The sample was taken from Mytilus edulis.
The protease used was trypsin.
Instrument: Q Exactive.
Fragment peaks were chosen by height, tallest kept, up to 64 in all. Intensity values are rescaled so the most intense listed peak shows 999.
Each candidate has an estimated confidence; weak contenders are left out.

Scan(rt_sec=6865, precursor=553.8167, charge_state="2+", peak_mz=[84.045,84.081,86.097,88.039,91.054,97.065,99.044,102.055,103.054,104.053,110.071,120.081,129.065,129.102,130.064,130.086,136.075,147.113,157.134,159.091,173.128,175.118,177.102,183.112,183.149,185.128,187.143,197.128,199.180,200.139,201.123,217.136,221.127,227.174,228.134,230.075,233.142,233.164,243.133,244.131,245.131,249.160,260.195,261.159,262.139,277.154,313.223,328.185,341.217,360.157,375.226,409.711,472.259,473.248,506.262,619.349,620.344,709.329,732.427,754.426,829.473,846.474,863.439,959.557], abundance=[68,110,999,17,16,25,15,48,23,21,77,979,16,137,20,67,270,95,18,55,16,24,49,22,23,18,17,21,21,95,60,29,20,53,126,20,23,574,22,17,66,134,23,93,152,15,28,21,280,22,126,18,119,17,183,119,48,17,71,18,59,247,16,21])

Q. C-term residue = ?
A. It is lysine (K).

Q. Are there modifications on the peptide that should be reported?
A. Nope.

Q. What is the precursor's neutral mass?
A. That works out to 1105.619 Da: (m/z − 1.00728) × 2.

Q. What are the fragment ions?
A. 147.11 y1+, 262.14 y2+, 375.23 y3+, 506.26 y4+, 619.35 y5+, 732.43 y6+, 846.47 y7+, 959.56 y8+, 261.16 b2+, 129.10 y1-H2O+, 130.09 y1-NH3+, 244.13 y2-H2O+, 233.16 a2+, 199.18 int. LL-CO, 200.14 int. IN-CO, 217.14 int. LM-CO, 227.17 int. LL, 228.13 int. IN, 245.13 int. LM, 341.22 int. INL, 360.16 int. MID, 472.26 int. NLLM, 84.08 immonium K-NH3, 86.10 immonium L/I, 88.04 immonium D, 104.05 immonium M, 120.08 immonium F

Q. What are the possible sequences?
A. FINLLMIDK (99%)

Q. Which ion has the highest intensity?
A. The identity of the m/z 86.097 peak is immonium L/I: the immonium ion of leucine or isoleucine.

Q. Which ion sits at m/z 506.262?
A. For m/z 506.262, the assignment is y4+: the last 4 residues (MIDK), charge 1+.